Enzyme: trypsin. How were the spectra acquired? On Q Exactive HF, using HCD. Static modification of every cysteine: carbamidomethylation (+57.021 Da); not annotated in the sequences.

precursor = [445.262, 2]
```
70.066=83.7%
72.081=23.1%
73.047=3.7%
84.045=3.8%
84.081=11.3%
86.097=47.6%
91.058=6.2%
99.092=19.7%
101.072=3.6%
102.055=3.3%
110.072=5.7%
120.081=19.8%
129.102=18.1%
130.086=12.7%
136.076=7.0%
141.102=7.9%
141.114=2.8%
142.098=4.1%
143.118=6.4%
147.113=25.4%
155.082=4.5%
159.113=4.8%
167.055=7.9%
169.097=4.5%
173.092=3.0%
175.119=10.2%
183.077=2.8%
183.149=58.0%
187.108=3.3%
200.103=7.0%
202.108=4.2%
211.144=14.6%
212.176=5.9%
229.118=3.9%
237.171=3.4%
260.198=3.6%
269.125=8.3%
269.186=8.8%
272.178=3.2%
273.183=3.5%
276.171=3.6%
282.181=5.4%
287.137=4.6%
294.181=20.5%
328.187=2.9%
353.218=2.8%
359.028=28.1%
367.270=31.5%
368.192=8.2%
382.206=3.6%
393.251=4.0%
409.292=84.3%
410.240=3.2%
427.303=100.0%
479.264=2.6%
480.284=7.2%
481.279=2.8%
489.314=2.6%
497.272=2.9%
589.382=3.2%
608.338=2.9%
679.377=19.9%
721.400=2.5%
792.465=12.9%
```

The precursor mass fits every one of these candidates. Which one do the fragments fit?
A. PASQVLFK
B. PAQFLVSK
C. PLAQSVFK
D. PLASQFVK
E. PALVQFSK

The answer is C.

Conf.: 0.99
Fragment annotation: 70.066 immonium P | 72.081 immonium V | 84.045 immonium Q-NH3 | 84.081 immonium K-NH3 | 86.097 immonium L/I | 101.072 immonium Q | 120.081 immonium F | 129.102 y1-H2O | 130.086 y1-NH3 | 147.113 y1 | 159.113 SV-CO internal | 169.097 SV-H2O internal | 183.149 a2 | 187.108 SV internal | 200.103 AQ internal | 211.144 b2 | 269.125 AQS-H2O internal | 276.171 y2-H2O | 282.181 b3 | 287.137 AQS internal | 294.181 y2 | 393.251 y3 | 410.240 b4 | 479.264 b5-H2O | 480.284 y4 | 497.272 b5 | 608.338 y5 | 679.377 y6 | 792.465 y7